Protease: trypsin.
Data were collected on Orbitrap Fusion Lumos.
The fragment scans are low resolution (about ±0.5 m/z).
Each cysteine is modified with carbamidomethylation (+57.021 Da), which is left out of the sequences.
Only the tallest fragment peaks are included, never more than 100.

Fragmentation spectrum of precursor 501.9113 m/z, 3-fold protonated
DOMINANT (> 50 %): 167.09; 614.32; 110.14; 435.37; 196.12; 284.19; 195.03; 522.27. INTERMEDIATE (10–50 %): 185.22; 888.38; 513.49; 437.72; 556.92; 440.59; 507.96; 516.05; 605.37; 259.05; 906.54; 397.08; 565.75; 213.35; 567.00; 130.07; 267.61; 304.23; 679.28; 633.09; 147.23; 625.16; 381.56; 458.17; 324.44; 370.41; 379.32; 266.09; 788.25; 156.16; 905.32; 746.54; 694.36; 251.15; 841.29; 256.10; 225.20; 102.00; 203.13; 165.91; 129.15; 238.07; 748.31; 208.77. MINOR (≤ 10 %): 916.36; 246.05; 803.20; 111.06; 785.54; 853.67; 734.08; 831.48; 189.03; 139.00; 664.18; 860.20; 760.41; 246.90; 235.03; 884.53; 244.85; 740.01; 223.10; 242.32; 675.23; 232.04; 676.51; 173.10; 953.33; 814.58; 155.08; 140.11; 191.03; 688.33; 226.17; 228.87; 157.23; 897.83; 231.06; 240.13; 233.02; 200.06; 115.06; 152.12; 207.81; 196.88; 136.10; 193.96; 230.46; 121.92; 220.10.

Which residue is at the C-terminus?
Lysine, written K.

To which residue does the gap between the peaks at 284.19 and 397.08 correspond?
That is a gap of 112.89, so it matches leucine or isoleucine (L/I) (residue mass 113.08).

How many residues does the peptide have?
A total of 12 residues.

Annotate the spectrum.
{"147.23": "y1", "284.19": "y2", "397.08": "y3", "746.54": "y6", "906.54": "y7", "522.27": "y8²⁺", "565.75": "y9²⁺", "614.32": "y10²⁺", "129.15": "y1-H2O", "130.07": "y1-NH3", "266.09": "y2-H2O", "259.05": "b2-H2O", "102.00": "a1", "110.14": "H immonium"}

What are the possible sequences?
{"EM[Oxidation]PSHCLVHLHK": 0.99}

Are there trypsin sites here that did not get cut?
Zero.

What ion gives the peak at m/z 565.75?
The peak at m/z 565.75 is assigned to y9²⁺, which represents the last 9 residues (SHCLVHLHK), charge 2+.

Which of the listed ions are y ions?
y1, y2, y3, y6, y7, y8, y9 and y10.